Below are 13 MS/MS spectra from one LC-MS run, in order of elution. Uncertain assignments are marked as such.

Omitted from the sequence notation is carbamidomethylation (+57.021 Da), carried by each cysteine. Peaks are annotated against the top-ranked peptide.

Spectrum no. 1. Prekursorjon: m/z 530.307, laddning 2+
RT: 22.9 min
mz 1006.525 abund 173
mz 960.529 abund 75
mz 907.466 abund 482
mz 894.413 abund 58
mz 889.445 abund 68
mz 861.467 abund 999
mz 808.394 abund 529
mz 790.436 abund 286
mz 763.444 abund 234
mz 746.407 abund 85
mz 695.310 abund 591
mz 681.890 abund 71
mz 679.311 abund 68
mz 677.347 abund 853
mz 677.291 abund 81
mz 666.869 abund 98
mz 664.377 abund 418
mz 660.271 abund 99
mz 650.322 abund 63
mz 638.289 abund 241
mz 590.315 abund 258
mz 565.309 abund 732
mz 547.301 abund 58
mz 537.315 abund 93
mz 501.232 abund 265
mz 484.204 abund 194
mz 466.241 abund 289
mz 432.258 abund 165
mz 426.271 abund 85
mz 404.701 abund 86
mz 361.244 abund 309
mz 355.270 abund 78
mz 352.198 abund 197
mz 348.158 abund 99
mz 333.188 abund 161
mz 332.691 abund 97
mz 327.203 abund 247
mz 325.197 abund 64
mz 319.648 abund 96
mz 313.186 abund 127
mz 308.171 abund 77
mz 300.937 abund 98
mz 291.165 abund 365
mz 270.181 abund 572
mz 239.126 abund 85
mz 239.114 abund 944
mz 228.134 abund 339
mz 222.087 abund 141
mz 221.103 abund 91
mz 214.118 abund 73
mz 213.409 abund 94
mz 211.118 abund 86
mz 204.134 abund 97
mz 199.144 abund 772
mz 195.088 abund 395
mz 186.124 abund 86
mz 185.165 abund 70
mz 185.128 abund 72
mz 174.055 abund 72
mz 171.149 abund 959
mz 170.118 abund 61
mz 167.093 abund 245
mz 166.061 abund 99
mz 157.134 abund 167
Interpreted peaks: 861.47: y8 | 171.15: a2 | 677.35: y6 | 199.14: b2 | 270.18: b3 | 361.24: y2 | 790.44: y7 | 590.32: y5 | 960.53: y9
Assignment: VVAISGGDK[hydroxyisobutyryl]K
Confidence in the match: high
Runners-up: none found
PTMs: hydroxyisobutyrylation on K9
Theoretical neutral mass: 1058.5972 Da
Bond coverage: 6 of 9

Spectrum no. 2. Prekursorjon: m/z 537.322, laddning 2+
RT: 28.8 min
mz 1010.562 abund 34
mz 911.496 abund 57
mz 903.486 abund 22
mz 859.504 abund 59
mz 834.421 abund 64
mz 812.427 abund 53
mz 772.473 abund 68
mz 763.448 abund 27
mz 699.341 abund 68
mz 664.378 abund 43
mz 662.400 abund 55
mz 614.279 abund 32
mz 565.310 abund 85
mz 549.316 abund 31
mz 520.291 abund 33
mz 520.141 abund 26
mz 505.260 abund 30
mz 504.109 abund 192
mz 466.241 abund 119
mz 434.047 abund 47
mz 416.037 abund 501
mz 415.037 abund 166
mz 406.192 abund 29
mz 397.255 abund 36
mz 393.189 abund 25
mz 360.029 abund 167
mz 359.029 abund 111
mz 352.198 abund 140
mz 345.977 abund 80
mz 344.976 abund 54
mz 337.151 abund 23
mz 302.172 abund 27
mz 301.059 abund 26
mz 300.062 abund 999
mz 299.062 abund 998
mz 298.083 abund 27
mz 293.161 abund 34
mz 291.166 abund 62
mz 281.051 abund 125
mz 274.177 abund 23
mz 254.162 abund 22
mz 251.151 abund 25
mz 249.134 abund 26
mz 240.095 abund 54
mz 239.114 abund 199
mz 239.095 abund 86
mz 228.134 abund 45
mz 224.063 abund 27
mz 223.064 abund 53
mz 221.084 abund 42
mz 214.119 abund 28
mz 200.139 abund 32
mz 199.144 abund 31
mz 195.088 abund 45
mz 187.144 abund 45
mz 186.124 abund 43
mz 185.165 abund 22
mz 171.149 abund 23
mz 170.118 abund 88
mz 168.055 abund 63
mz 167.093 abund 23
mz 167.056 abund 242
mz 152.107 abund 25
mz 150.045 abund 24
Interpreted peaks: no ion series assigned
Assignment: not identified

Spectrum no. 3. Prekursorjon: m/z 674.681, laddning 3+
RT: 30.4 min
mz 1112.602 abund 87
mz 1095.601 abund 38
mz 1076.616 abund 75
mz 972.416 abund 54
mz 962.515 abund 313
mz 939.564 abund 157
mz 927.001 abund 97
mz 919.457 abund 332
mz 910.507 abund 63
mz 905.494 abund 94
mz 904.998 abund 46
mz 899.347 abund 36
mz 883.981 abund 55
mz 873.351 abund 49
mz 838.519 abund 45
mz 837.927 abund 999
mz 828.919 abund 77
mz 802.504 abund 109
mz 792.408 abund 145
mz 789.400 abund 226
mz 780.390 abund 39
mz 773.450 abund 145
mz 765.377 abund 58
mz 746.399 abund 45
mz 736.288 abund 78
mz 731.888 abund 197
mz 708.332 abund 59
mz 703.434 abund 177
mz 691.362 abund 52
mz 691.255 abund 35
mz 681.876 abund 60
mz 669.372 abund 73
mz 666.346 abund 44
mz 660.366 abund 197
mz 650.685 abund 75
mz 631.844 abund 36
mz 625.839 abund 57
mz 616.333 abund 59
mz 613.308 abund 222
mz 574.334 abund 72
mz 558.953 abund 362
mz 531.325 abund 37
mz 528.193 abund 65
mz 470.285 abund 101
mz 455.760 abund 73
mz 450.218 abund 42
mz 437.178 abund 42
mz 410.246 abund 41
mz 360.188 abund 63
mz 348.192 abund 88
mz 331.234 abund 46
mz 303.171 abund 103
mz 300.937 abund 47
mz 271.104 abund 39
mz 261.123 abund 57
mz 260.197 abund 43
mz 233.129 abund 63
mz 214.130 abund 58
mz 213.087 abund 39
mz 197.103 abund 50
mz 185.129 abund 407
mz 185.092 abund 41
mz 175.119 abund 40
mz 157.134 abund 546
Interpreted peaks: 837.93: y15(2+) | 157.13: a2 | 185.13: b2 | 558.95: y15(3+) | 919.46: y16(2+) | 789.40: y14(2+) | 613.31: y16(3+) | 731.89: y13(2+) | 703.43: y6 | 939.56: y8 | 802.50: y7 | 470.29: y8(2+) | 348.19: b3 | 828.92: y15-H2O(2+) | 1076.62: y9 | 574.33: y10(2+) | 528.19: PDAED internal | 233.13: YP-CO internal | 261.12: YP internal | 331.23: y3 | 260.20: y2 | 185.09: PD-CO internal | 780.39: y14-H2O(2+) | 213.09: PD internal | 631.84: y11(2+)
Assignment: AIYPDAEDAHHVGTK[hydroxyisobutyryl]ALK
Confidence in the match: moderate
Runners-up: none found

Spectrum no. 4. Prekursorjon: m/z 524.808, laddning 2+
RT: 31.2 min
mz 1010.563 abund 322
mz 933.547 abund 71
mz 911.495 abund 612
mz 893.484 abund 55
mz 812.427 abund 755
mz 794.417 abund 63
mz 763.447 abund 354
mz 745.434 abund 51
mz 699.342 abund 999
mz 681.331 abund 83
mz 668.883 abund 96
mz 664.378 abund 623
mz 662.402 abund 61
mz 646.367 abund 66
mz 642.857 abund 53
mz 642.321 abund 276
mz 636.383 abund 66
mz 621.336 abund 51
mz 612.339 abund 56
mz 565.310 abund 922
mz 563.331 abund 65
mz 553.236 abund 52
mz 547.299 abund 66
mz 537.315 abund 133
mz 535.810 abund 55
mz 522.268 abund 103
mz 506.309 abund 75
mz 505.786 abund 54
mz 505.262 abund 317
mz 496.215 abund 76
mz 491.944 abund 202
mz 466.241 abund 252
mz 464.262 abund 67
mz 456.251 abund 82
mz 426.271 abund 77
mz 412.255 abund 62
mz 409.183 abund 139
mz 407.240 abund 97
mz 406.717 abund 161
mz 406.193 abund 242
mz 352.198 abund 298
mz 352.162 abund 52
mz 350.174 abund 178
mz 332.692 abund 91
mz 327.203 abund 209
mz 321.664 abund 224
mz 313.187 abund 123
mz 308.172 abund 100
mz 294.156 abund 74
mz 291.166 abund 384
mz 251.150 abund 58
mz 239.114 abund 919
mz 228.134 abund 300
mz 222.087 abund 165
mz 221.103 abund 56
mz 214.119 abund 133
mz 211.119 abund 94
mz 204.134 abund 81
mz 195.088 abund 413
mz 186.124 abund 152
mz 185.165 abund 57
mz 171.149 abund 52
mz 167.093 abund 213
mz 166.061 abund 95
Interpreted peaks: no ion series assigned
Assignment: no peptide assigned

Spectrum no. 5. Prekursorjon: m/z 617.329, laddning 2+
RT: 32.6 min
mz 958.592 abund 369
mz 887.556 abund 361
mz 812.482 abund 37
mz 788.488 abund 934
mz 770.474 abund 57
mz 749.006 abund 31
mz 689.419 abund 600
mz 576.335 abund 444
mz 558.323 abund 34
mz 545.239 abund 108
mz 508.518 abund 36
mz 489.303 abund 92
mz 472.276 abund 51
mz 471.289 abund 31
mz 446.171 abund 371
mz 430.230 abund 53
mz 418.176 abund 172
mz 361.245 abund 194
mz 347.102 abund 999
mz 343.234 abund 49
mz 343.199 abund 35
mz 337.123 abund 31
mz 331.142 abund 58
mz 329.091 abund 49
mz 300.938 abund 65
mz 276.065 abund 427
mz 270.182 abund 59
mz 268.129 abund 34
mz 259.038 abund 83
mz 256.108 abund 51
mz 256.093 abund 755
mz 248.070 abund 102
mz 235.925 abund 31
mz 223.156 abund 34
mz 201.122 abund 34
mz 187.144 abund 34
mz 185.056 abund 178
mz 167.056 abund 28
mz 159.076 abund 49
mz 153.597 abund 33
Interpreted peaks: 347.10: b3 | 788.49: y6 | 689.42: y5 | 576.34: y4 | 276.07: b2 | 446.17: b4 | 958.59: y8 | 887.56: y7 | 361.25: y2 | 418.18: a4 | 545.24: b5 | 248.07: a2 | 489.30: y3 | 270.18: AVV internal | 331.14: CAV internal | 770.47: y6-H2O | 430.23: SQK[hydroxyisobutyryl] internal | 472.28: y3-NH3 | 329.09: b3-H2O | 343.23: y2-H2O | 343.20: QK[hydroxyisobutyryl] internal | 201.12: LS internal | 558.32: y4-H2O | 471.29: y8-NH3(2+)
Assignment: DCAVVLSQK[hydroxyisobutyryl]K
Confidence in the match: high
Runners-up: none found
PTMs: hydroxyisobutyrylation on K9
Theoretical neutral mass: 1232.6435 Da
Bond coverage: 7 of 9

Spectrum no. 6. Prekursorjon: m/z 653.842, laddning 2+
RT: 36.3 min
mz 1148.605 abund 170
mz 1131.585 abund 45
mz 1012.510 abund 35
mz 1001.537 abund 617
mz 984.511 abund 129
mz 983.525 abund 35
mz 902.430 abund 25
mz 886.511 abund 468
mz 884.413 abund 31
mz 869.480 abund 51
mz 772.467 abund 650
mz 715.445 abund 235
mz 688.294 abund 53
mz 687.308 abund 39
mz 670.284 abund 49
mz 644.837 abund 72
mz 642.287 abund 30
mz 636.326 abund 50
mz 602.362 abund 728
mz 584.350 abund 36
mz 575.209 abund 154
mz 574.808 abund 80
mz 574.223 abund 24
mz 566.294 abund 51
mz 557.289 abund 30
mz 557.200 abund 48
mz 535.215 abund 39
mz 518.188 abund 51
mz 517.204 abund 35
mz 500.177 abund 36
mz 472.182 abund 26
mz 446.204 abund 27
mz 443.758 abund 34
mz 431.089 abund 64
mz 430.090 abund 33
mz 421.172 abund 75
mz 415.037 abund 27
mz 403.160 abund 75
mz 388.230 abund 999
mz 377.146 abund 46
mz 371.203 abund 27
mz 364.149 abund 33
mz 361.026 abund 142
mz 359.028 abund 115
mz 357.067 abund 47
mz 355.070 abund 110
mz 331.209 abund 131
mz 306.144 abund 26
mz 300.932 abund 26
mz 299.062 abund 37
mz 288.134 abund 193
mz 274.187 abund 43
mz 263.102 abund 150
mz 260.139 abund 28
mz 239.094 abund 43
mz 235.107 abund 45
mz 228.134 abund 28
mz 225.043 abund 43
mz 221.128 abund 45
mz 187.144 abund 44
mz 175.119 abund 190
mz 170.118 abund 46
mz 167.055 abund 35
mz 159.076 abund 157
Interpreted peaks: 388.23: y4 | 602.36: y5 | 772.47: y7 | 1001.54: y9 | 886.51: y8 | 715.45: y6 | 288.13: b3-H2O | 175.12: y1 | 1148.61: y10 | 159.08: b2 | 575.21: b6-NH3 | 263.10: FD internal | 331.21: y3 | 984.51: y9-NH3 | 574.81: y10(2+) | 403.16: b4-H2O | 421.17: b4 | 644.84: p-H2O(2+) | 688.29: b7-NH3 | 518.19: b5-NH3 | 566.29: y10-NH3(2+) | 869.48: y8-NH3 | 377.15: FDN internal | 235.11: FD-CO internal | 1131.59: y10-NH3 | 274.19: y2 | 687.31: b7-H2O | 535.22: b5 | 983.53: y9-H2O | 517.20: b5-H2O | 443.76: y8(2+) | 364.15: TFD internal | 371.20: y4-NH3 | 306.14: b3 | 902.43: b8-NH3 | 574.22: b6-H2O
Assignment: GTFDNGLK[hydroxyisobutyryl]GGVR
Confidence in the match: high
Runners-up: none found
PTMs: hydroxyisobutyrylation on K8
Theoretical neutral mass: 1305.6677 Da
Bond coverage: 10 of 11

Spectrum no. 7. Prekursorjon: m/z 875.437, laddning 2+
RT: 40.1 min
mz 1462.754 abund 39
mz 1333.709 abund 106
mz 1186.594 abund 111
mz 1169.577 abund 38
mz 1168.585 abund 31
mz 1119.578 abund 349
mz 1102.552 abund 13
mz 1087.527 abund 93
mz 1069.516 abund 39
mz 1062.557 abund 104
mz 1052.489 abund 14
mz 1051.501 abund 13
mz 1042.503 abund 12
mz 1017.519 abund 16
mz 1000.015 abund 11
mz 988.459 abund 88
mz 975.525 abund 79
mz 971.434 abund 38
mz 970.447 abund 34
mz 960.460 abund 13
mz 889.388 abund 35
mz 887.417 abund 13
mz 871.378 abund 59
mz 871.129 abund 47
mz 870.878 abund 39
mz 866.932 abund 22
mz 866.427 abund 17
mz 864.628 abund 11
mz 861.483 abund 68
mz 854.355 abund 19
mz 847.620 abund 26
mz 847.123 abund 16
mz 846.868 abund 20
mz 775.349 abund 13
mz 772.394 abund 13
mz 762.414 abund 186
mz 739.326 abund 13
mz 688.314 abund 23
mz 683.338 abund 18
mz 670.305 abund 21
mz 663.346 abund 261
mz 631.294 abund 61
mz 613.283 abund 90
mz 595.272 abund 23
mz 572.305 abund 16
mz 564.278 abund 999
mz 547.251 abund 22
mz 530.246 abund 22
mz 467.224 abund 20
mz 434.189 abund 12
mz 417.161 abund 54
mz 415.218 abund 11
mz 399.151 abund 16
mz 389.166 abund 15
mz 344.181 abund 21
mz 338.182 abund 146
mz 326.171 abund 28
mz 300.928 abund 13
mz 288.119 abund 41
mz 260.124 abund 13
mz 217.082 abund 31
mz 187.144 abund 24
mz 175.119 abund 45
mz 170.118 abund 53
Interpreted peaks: 564.28: y4 | 1119.58: y10 | 663.35: y5 | 762.41: y6 | 338.18: y2 | 1186.59: b11 | 1333.71: y11 | 1062.56: y9 | 1087.53: b10 | 613.28: b5-H2O | 988.46: b9 | 975.53: y8 | 861.48: y7 | 631.29: b5 | 871.38: b8-H2O | 417.16: b4 | 175.12: y1 | 288.12: b3 | 1462.75: y12 | 1069.52: b10-H2O | 1169.58: b11-NH3 | 971.43: b9-NH3 | 889.39: b8 | 970.45: b9-H2O | 1168.59: b11-H2O | 217.08: b2 | 326.17: VPE internal | 688.31: b6 | 547.25: y4-NH3 | 530.25: DAEK[hydroxyisobutyryl] internal | 866.93: p-H2O(2+)+i | 344.18: EK[hydroxyisobutyryl] internal | 670.31: b6-H2O | 467.22: y3 | 866.43: p-H2O(2+) | 399.15: b4-H2O | 389.17: a4 | 775.35: b7 | 260.12: a3 | 960.46: a9 | 1102.55: y10-NH3 | 415.22: AEK[hydroxyisobutyryl] internal
Assignment: TDAEK[hydroxyisobutyryl]GSNVVVPEYR
Confidence in the match: high
Runners-up: none found
PTMs: hydroxyisobutyrylation on K5
Theoretical neutral mass: 1748.8581 Da
Bond coverage: 13 of 14

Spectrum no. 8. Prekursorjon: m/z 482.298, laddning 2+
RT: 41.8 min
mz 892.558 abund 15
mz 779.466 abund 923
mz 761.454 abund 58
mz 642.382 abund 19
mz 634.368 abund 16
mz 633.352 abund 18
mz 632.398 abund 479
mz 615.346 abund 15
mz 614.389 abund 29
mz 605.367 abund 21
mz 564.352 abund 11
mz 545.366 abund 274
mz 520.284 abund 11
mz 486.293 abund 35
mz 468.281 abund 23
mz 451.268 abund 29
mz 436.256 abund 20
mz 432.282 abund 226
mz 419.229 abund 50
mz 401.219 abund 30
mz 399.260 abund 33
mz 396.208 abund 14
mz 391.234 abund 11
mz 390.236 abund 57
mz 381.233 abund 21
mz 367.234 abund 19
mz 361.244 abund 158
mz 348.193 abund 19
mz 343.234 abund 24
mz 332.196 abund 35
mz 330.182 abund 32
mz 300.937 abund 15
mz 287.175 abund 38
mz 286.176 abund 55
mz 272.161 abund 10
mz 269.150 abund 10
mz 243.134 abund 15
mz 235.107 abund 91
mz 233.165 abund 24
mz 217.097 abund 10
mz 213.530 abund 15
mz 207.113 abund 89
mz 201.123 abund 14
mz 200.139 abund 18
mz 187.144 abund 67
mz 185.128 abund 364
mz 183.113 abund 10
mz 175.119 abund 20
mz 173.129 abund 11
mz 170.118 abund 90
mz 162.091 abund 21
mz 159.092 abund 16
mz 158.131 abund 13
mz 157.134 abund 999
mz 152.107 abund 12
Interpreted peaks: 157.13: a2 | 779.47: y6 | 632.40: y5 | 185.13: b2 | 545.37: y4 | 432.28: y3 | 361.24: y2 | 235.11: FS internal | 207.11: FS-CO internal | 761.45: y6-H2O | 390.24: y6(2+) | 286.18: AK[hydroxyisobutyryl] internal | 419.23: b4 | 332.20: b3 | 486.29: SLAK[hydroxyisobutyryl] internal | 399.26: LAK[hydroxyisobutyryl] internal | 330.18: IFS-H2O internal | 401.22: b4-H2O | 614.39: y5-H2O | 343.23: y2-H2O | 381.23: y6-H2O(2+) | 348.19: IFS internal | 892.56: y7 | 201.12: SL internal | 173.13: SL-CO internal | 391.23: a4 | 183.11: SL-H2O internal | 272.16: SLA internal | 217.10: FS-H2O internal
Assignment: AIFSLAK[hydroxyisobutyryl]K
Confidence in the match: high
Runners-up: none found
PTMs: hydroxyisobutyrylation on K7
Theoretical neutral mass: 962.5801 Da
Bond coverage: 6 of 7

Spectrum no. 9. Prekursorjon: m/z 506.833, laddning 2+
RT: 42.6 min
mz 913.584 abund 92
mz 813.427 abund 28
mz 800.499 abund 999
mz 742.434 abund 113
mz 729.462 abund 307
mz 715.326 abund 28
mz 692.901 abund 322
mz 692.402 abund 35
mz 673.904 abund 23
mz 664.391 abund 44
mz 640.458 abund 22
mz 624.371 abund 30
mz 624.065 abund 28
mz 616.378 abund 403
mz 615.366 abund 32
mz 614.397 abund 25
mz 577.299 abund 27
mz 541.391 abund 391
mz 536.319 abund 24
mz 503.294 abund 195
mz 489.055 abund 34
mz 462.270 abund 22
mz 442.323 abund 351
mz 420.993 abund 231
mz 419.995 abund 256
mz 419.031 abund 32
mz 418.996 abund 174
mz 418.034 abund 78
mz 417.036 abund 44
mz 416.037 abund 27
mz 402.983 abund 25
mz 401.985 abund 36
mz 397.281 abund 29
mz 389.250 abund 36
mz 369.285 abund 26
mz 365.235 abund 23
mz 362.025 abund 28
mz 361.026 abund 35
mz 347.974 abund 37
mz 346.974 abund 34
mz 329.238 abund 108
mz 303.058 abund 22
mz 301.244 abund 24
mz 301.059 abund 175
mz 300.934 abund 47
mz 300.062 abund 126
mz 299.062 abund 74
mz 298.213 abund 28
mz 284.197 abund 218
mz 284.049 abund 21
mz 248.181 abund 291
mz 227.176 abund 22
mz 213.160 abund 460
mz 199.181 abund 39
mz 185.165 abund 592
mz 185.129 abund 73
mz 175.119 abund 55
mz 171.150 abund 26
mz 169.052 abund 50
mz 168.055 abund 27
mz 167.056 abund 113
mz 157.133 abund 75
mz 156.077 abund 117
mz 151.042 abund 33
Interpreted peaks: 800.50: y6 | 185.17: a2 | 213.16: b2 | 616.38: y4 | 729.46: y5 | 284.20: b3 | 503.29: y3 | 913.58: y7 | 157.13: LA-CO internal | 185.13: LA internal | 175.12: y1 | 199.18: LL-CO internal | 389.25: y2 | 397.28: b4 | 298.21: LAL internal | 369.29: a4 | 365.24: y5(2+) | 227.18: LL internal
Assignment: VLALLNK[hydroxyisobutyryl]R
Confidence in the match: high
Runners-up: none found
PTMs: hydroxyisobutyrylation on K7
Theoretical neutral mass: 1011.6441 Da
Bond coverage: 7 of 7

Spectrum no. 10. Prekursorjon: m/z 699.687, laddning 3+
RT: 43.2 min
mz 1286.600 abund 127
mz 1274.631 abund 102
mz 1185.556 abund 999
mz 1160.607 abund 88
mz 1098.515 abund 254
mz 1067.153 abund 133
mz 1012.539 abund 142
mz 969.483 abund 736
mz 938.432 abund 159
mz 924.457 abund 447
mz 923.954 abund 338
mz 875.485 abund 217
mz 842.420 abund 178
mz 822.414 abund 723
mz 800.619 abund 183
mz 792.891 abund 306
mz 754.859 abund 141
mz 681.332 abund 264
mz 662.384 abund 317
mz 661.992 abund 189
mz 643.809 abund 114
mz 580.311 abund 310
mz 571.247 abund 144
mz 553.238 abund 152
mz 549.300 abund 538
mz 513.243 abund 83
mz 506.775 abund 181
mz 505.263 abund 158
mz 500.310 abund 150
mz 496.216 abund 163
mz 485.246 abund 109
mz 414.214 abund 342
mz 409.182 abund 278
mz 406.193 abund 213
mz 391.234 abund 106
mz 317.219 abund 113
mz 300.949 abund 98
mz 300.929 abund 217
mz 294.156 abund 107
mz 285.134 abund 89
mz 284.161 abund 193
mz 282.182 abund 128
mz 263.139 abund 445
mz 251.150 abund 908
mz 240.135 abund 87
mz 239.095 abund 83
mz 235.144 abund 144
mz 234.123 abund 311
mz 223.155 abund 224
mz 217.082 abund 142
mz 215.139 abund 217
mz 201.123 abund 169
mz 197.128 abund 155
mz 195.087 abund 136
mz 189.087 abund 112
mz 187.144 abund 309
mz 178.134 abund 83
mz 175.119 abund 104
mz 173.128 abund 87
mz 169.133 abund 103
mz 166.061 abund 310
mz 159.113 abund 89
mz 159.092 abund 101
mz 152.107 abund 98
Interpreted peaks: 251.15: b2 | 924.46: y14(2+)+i | 414.21: b3 | 923.95: y14(2+) | 580.31: y9(2+) | 792.89: y12(2+) | 223.16: a2 | 875.49: y7 | 661.99: y15(3+) | 506.78: y8(2+) | 842.42: y13(2+) | 938.43: b7 | 1012.54: y8 | 317.22: y3 | 1274.63: y10 | 159.11: y3(2+)
Assignment: LHYVYFDFHNETK[hydroxyisobutyryl]GLK
Confidence in the match: moderate
Runners-up: LHYVYFDFHNETKGLK[hydroxyisobutyryl], very low

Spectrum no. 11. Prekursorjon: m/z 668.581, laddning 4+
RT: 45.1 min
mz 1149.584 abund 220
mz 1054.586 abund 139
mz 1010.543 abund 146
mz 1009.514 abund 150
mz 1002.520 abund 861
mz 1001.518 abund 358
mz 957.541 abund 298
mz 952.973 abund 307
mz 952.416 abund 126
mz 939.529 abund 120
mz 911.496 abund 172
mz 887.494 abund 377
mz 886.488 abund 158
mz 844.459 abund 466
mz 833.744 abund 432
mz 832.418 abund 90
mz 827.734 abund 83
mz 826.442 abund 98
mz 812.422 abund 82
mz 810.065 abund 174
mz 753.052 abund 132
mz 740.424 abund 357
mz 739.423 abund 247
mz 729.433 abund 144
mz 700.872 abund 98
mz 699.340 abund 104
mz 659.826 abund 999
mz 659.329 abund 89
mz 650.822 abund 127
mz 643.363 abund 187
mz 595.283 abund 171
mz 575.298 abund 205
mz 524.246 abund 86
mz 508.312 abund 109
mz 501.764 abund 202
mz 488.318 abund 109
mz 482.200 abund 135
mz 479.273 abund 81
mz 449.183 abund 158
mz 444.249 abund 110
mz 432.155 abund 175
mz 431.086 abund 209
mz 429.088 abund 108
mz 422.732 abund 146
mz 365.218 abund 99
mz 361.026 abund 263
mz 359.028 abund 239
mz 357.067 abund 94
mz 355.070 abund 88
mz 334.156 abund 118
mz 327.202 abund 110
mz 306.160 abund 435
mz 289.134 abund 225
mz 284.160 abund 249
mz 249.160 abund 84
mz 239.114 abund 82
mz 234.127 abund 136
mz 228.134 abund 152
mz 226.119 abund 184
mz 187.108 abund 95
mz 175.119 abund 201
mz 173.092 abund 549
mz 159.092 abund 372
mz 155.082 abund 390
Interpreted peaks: 844.46: b8 | 957.54: b9 | 175.12: y1 | 422.73: y7(2+) | 939.53: b9-H2O | 826.44: b8-H2O
Assignment: FDLGALLNLHGESN[Deamidated]TDEQGQKVER
Confidence in the match: very low
Runners-up: FDLGALLNLHGESNTDEQGQKVER at M+1, very low

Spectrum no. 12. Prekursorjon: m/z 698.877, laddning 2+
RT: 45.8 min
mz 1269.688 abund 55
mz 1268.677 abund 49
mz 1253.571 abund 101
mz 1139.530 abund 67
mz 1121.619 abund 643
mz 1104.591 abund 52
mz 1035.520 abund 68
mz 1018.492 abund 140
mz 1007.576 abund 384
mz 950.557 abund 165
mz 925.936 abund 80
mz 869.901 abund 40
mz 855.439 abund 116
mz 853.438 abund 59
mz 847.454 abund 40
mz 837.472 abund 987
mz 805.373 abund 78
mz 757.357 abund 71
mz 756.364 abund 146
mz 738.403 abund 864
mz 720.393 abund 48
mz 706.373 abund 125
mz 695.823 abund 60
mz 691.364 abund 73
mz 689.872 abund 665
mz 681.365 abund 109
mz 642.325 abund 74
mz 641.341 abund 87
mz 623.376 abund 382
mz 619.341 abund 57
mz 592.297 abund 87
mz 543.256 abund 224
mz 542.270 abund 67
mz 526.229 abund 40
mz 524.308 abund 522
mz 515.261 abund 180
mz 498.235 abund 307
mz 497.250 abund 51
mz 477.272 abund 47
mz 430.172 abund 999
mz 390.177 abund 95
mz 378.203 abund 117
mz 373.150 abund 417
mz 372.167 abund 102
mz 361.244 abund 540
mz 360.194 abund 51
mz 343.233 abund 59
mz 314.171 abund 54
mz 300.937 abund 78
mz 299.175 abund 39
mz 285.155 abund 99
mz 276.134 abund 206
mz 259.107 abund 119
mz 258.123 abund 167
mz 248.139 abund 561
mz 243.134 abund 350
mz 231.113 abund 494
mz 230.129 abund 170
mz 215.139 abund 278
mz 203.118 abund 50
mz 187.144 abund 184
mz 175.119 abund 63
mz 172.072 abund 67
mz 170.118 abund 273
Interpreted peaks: 430.17: b4-NH3 | 837.47: y6 | 738.40: y5 | 689.87: p-H2O(2+) | 1121.62: y9 | 248.14: a2 | 361.24: y2 | 524.31: y3 | 373.15: b3-NH3 | 1007.58: y8 | 623.38: y4 | 543.26: b5-NH3 | 276.13: b2 | 258.12: b2-H2O | 950.56: y7 | 756.36: b7-H2O | 1018.49: b9-H2O | 259.11: b2-NH3 | 378.20: YK[hydroxyisobutyryl] internal | 855.44: b8-H2O | 372.17: b3-H2O | 285.16: NGL internal | 390.18: b3 | 592.30: DVYK[hydroxyisobutyryl] internal | 641.34: b6-H2O | 642.33: b6-NH3 | 757.36: b7-NH3 | 542.27: b5-H2O | 172.07: NG internal | 343.23: y2-H2O | 1269.69: y10+i | 314.17: VDV internal | 1104.59: y9-NH3 | 1268.68: y10 | 720.39: y5-H2O | 477.27: VYK[hydroxyisobutyryl] internal
Assignment: QFNGLVDVYK[hydroxyisobutyryl]K
Confidence in the match: moderate
Runners-up: QFNGLVDVYKK[hydroxyisobutyryl], very low

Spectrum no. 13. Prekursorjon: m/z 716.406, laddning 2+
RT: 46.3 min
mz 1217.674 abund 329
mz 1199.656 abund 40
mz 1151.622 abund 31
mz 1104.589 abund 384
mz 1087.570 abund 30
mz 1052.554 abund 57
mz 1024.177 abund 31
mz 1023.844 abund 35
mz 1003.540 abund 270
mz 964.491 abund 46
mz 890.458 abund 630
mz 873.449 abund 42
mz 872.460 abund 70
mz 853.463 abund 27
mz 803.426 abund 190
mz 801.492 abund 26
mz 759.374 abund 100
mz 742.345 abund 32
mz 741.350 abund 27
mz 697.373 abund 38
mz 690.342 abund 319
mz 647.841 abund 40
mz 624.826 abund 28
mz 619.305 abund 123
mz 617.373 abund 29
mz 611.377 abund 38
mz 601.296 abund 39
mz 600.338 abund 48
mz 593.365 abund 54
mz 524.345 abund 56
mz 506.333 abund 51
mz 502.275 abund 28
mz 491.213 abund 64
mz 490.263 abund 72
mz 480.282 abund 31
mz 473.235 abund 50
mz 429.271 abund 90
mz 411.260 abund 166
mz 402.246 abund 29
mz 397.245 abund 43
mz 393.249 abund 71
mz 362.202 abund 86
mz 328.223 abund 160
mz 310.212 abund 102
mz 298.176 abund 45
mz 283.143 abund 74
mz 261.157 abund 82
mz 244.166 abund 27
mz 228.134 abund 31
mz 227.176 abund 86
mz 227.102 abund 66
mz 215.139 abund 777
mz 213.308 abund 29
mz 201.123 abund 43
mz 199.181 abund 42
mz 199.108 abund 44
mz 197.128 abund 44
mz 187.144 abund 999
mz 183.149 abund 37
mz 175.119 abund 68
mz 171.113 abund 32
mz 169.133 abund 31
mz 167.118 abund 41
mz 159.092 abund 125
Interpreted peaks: 187.14: a2 | 215.14: b2 | 890.46: y8 | 1104.59: y10 | 1217.67: y11 | 690.34: y6 | 1003.54: y9 | 803.43: y7 | 411.26: b4-H2O | 328.22: b3 | 619.31: y5 | 310.21: b3-H2O | 429.27: b4 | 227.18: IL internal | 362.20: y3 | 261.16: y2 | 490.26: y4 | 524.35: b5-H2O | 473.24: y4-NH3 | 600.34: y11-H2O(2+) | 197.13: b2-H2O | 201.12: LS internal | 199.18: IL-CO internal | 1199.66: y11-H2O | 601.30: y5-H2O | 611.38: b6-H2O | 1087.57: y10-NH3 | 502.28: y9(2+)
Assignment: TILTLSLAEQTNK
Confidence in the match: very high
Runners-up: none found
PTMs: none
Theoretical neutral mass: 1430.7981 Da
Bond coverage: 10 of 12
Peptide ends: one end was not made by the enzyme

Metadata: Mycelia grown in YEPD, lysed in urea buffer, TCA/acetone precipitated, trypsin digested, high-pH reverse-phase fractionated, anti-lactyllysine immunoaffinity enriched; nanoLC C18 reversed-phase, Q Exactive Orbitrap data-dependent MS/MS. Conditions of this sample: organism: Botrytis cinerea; strain: B05.10; material: mycelium; genotype: wild type; medium: YEPD; extract: anti-lactyllysine enriched tryptic peptides. The digestion used trypsin. Peptides were fragmented with HCD and the spectra were recorded on Q Exactive HF.